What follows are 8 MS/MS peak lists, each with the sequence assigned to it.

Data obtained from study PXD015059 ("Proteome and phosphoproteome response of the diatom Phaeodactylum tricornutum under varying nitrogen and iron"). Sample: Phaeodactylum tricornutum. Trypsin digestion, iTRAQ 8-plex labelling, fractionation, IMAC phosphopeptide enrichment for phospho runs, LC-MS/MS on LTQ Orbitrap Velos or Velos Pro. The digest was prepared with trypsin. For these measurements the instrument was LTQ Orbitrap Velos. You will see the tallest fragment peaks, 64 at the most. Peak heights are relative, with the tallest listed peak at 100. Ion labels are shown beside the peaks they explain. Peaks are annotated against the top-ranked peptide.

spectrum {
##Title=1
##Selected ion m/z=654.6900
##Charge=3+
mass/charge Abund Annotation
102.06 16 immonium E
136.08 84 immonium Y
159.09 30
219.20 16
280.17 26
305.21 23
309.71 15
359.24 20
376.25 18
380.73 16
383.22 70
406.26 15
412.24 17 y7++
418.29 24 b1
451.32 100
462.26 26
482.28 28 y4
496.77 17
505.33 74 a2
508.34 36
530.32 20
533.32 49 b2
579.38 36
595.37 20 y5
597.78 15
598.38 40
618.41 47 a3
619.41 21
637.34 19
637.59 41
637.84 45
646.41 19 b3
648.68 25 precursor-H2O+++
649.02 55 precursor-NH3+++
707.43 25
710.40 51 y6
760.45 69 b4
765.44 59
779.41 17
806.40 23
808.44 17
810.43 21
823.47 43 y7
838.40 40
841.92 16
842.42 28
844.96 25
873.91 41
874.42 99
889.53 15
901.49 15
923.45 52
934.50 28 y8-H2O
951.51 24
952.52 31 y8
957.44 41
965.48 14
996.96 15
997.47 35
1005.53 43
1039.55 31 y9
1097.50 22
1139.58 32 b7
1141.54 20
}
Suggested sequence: (+304.21)-LDLNYSELDLVHAR [99%]

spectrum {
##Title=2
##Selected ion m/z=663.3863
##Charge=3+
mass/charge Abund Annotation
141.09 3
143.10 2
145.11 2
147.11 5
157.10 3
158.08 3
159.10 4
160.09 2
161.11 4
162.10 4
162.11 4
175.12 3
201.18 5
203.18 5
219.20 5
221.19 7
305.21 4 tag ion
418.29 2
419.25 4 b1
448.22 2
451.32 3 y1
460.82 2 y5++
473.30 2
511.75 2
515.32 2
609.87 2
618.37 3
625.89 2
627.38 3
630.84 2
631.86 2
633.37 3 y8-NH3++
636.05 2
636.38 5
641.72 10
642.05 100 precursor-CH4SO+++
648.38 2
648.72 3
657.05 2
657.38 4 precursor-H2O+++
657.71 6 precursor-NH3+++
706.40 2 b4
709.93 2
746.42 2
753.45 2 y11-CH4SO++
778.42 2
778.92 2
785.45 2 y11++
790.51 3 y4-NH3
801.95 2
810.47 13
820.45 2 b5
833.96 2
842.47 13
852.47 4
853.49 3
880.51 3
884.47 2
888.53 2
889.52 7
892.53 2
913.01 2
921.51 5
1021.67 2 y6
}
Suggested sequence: (+304.21)-NSSINM(+15.99)TITVRK(+304.21) [90%]

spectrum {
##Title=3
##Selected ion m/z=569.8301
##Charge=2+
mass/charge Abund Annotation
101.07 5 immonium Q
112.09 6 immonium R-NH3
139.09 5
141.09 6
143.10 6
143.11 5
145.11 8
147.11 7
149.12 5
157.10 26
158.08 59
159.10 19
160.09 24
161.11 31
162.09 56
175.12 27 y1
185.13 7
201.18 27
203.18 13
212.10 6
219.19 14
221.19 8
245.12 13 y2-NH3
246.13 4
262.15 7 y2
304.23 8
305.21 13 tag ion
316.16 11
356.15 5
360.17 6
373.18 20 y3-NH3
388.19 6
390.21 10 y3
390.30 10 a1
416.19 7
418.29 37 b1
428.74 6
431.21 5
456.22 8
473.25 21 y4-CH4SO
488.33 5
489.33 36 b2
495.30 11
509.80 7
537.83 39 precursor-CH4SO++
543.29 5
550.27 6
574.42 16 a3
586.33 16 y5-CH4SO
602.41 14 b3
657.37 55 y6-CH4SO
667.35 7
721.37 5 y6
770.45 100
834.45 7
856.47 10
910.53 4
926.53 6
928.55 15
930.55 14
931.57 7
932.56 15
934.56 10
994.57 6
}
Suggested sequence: (+304.21)-IAIM(+15.99)QSR [99%]

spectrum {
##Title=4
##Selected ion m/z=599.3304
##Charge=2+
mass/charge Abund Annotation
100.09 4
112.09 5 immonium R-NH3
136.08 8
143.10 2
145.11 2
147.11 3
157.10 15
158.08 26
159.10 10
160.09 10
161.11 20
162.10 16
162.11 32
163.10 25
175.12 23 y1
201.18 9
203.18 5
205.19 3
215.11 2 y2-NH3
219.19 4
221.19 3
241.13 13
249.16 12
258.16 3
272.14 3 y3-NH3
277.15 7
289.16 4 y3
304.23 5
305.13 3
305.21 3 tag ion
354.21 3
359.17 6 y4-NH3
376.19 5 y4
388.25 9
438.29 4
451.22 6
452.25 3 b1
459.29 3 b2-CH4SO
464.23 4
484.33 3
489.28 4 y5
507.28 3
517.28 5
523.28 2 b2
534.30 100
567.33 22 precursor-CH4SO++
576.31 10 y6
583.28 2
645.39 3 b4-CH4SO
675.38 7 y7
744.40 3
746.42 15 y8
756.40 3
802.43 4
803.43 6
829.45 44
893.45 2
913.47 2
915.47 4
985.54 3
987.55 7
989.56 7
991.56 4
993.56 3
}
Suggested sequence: (+304.21)-M(+15.99)AVSLSGGR [90%]

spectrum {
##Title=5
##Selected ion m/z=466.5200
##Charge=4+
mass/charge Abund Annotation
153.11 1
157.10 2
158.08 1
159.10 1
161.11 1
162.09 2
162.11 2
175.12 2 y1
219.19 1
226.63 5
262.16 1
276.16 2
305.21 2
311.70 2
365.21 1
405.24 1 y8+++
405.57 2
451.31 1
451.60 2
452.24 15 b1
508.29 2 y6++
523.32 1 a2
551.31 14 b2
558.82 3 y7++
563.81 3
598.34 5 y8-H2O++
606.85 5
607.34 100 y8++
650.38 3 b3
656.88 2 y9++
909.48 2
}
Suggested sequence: (+304.21)-M(+15.99)VVPTTGSYK(+304.21)R [99%]

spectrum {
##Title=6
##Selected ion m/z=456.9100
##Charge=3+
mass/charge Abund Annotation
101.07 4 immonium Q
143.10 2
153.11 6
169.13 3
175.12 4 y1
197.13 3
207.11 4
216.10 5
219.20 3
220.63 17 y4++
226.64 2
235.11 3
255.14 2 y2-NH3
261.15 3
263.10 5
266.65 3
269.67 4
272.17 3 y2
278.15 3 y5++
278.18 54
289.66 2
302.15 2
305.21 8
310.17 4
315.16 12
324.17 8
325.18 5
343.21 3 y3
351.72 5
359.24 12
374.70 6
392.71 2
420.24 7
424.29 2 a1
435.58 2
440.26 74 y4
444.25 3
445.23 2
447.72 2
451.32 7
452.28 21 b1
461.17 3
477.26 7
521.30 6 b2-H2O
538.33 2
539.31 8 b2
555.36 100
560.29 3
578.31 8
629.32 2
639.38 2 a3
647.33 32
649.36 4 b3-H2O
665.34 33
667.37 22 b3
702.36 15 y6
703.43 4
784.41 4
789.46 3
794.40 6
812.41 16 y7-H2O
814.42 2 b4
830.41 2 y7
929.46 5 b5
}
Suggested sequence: (+304.21)-FSQFDPAPR [99%]

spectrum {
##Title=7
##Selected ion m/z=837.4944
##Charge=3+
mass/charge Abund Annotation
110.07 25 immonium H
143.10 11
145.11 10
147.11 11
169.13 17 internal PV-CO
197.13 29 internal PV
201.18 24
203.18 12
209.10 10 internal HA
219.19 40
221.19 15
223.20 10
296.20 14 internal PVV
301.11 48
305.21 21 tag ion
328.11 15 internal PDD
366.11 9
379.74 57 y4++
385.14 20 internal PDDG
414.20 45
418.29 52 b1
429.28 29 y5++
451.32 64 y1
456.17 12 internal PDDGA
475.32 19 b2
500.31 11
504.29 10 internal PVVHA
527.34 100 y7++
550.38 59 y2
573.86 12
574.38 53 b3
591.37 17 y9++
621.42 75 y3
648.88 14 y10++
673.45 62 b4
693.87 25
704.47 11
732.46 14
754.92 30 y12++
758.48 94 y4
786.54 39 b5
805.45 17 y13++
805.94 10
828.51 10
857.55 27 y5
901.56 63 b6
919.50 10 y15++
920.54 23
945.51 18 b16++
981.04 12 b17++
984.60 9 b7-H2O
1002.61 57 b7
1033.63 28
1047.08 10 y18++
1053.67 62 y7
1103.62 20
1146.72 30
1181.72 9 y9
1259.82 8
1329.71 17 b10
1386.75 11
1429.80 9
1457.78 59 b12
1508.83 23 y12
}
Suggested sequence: (+304.21)-LGVVIDTPDDGAPVVHAVK(+304.21) [90%]

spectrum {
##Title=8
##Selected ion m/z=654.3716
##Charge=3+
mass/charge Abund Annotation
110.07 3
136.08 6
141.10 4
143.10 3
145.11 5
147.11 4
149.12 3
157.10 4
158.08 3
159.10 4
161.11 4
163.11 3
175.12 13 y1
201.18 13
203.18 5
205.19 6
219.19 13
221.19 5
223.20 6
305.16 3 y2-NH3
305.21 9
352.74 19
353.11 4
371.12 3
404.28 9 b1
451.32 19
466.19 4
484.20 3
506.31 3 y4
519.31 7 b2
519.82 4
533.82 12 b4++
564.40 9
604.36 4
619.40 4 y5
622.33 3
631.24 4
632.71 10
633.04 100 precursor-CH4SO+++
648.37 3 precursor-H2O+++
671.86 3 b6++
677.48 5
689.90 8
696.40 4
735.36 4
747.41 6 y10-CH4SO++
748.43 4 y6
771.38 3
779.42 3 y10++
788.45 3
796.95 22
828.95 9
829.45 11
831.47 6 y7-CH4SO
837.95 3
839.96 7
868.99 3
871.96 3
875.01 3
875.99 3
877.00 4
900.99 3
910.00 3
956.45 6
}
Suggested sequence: (+304.21)-VDK(+304.21)DM(+15.99)ELLAFR [90%]